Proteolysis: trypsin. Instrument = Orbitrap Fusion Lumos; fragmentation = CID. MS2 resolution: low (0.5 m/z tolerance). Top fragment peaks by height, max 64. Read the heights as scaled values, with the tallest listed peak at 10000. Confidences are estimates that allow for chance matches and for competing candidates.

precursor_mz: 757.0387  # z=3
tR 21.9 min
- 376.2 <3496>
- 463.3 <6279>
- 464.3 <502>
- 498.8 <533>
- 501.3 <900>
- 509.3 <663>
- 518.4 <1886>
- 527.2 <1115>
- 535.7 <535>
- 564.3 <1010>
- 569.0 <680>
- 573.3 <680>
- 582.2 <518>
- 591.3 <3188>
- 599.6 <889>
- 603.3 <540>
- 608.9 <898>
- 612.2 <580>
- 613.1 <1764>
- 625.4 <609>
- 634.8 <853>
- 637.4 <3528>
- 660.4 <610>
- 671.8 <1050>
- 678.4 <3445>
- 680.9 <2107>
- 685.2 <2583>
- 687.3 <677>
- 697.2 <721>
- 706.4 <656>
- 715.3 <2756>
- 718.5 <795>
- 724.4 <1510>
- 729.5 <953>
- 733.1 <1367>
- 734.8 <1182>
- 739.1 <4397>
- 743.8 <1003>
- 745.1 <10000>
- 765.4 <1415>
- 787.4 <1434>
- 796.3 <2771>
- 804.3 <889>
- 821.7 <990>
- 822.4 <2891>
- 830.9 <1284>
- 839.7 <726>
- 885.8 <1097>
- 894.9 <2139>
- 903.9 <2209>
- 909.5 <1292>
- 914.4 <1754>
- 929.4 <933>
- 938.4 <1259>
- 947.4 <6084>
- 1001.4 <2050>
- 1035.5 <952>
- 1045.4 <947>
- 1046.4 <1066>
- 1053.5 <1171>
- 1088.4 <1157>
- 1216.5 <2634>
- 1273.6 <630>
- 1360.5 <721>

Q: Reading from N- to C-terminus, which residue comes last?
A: K, lysine.

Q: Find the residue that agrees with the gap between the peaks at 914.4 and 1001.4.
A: The step is 87.0; serine (S) has residue mass 87.0 and matches it.

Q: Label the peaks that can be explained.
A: 376.2 y1 | 463.3 y2 | 464.3 y2 iso1 | 498.8 y8++ | 527.2 y9++ | 573.3 y3-H2O | 582.2 y10-H2O++ | 591.3 y3 | 608.9 b9++ | 634.8 y11++ | 637.4 b10++ | 660.4 y4-H2O | 671.8 b11-H2O++ | 678.4 y4 | 680.9 b11++ | 715.3 b12-H2O++ | 724.4 b12++ | 743.8 b13-H2O++ | 765.4 y5 | 787.4 b14-H2O++ | 796.3 b14++ | 822.4 y6 | 830.9 b15-H2O++ | 839.7 b15++ | 894.9 b16-H2O++ | 903.9 b16++ | 909.5 y7 | 914.4 b6 | 938.4 b17-H2O++ | 947.4 b17++ | 1001.4 b7 | 1035.5 y9-H2O | 1053.5 y9 | 1088.4 b8 | 1216.5 b9 | 1273.6 b10 | 1360.5 b11

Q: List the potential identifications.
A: {"[TMT6plex]-LSSSM[Oxidation]YSSQGSSGSSQSK[TMT6plex]": "very strong"}

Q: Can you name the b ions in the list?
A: b6, b7, b8, b9, b10, b11, b12, b14, b15, b16 and b17.

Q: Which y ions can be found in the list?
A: y1, y2, y3, y4, y5, y6, y7, y8, y9 and y11.

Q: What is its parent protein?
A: Mediator of RNA polymerase II transcription subunit 1 (MED1, Q15648), residues 1127 to 1144.

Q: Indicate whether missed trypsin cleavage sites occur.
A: There are none.